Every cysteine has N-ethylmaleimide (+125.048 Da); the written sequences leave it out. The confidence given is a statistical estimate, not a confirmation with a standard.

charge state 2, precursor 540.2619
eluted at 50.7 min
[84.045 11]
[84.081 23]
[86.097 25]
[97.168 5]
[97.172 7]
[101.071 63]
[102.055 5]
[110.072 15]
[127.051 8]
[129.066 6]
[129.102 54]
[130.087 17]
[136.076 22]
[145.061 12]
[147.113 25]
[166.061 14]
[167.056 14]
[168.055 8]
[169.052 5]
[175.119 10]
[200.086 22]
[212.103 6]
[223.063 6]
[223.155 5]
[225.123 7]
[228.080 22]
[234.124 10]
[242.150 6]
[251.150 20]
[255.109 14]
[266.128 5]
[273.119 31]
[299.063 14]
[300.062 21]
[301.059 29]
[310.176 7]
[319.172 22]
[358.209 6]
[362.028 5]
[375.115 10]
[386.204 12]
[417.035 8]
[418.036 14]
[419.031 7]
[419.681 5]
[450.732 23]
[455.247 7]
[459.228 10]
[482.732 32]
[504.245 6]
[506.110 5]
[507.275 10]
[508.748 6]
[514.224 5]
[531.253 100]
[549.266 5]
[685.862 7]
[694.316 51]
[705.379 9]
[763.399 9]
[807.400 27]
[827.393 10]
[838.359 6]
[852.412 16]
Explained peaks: 175.119 = y1, 319.172 = y3, 531.253 = y5, 266.128 = y5^2+, 694.316 = y6, 807.400 = y7, 145.061 = b2, 273.119 = b3, 386.204 = b4, 549.266 = b5, 514.224 = y5-NH3, 459.228 = y8-H2O^2+, 127.051 = b2-H2O, 255.109 = b3-H2O, 358.209 = a4, 84.045 = immonium Q-NH3, 86.097 = immonium L/I, 101.071 = immonium Q, 136.076 = immonium Y
Best candidate: GSQLYPDGSR
Conf.: very high, 99%
Molecular formula: C45H70N14O17
Error: +4.5 ppm
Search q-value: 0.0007
Source protein: Aldehyde oxidase 1 (AOX1, Q9VF53)
Protein positions: 204-213
Species: Drosophila melanogaster
Measured neutral mass: 1078.509 Da

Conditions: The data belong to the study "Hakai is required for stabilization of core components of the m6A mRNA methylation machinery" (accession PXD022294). Sample organism: Drosophila melanogaster. Conditions of this sample: strain: S2R+; material: cells; genotype: control knockdown (lacZ dsRNA). Digestion of the proteins employed trypsin. The instrument in this experiment was Q Exactive Plus; ions were fragmented by HCD.